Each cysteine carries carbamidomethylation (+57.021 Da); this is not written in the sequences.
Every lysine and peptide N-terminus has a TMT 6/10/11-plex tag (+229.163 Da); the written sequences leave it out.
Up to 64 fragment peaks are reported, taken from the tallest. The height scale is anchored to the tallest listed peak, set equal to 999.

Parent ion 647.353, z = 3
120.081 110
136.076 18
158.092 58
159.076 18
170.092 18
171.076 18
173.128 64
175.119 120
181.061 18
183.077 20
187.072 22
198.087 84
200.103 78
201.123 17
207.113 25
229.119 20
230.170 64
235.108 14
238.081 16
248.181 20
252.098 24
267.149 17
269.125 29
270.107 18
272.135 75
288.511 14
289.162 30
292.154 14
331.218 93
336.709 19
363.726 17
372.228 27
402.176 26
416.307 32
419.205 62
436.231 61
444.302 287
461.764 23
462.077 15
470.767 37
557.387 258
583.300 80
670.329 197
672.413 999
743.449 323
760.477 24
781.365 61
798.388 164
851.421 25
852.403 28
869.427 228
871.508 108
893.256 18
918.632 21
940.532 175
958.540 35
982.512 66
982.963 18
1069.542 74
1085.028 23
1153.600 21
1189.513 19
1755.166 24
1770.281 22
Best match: TLLDAQSLAQSFFNR
ID confidence: confident
Modifications: only the fixed ones | Calculated mass: 1939.0366 Da | Intensity explained: 86% | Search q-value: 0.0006 | Species: Homo sapiens | Residues whose order the peaks leave open: none
Peaks accounted for:
120.08 → imm. F
158.09 → y1-NH3
159.08 → internal-DA-CO
173.13 → internal-SL-CO
175.12 → y1
187.07 → internal-DA
200.10 → internal-AQ
201.12 → internal-SL
207.11 → internal-SF-CO
229.12 → internal-LD
230.17 → tag ion
235.11 → internal-SF
272.14 → y2-NH3
289.16 → y2
292.15 → y4 2+
331.22 → b1
416.31 → a2
419.21 → y3-NH3
436.23 → y3
444.30 → b2
557.39 → b3
583.30 → y4
670.33 → y5
672.41 → b4
743.45 → b5
781.37 → y6-NH3
798.39 → y6
851.42 → y7-H2O
852.40 → y7-NH3
869.43 → y7
871.51 → b6
940.53 → b7-H2O
958.54 → b7
982.51 → y8
1069.54 → y9

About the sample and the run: Sample species: Homo sapiens. Recorded for this sample: material: lung tissue; clinical group: never-smoker lung adenocarcinoma without EGFR or ALK alteration; extract: tryptic peptides, high-pH reversed-phase fraction, global proteome; fraction: 2. Protease used: trypsin. Fragment spectra were generated by HCD and measured on Q Exactive.